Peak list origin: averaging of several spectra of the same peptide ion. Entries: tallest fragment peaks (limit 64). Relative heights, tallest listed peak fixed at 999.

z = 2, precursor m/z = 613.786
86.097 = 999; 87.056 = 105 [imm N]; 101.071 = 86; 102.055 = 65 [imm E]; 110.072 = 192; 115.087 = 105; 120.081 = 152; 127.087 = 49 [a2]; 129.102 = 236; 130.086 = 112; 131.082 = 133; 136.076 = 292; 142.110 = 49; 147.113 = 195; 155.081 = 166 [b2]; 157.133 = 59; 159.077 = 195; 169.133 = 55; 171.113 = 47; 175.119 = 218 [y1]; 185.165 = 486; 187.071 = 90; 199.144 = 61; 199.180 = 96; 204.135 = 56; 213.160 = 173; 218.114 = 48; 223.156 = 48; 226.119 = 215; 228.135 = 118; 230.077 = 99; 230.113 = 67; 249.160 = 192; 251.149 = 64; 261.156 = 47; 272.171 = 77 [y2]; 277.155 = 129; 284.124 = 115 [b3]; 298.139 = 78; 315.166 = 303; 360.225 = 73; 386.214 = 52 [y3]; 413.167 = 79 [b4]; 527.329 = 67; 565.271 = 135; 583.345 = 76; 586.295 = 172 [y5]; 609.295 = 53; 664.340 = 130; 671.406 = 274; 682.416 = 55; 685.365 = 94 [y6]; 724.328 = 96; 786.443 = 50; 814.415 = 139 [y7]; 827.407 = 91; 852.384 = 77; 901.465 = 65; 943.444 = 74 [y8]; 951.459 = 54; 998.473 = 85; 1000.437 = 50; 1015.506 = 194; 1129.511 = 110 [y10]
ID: PGEEEVAENPR
How sure: 99%
Could also be: none
Chemical formula: C50H79N15O21
Monoisotopic mass: 1225.5575 Da
Source protein: Ribosomal RNA small subunit methyltransferase H (rsmH, P60390)
Order not shown by the fragments: A7-E8

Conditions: Species sampled: Escherichia coli. Method used for fragmentation: HCD.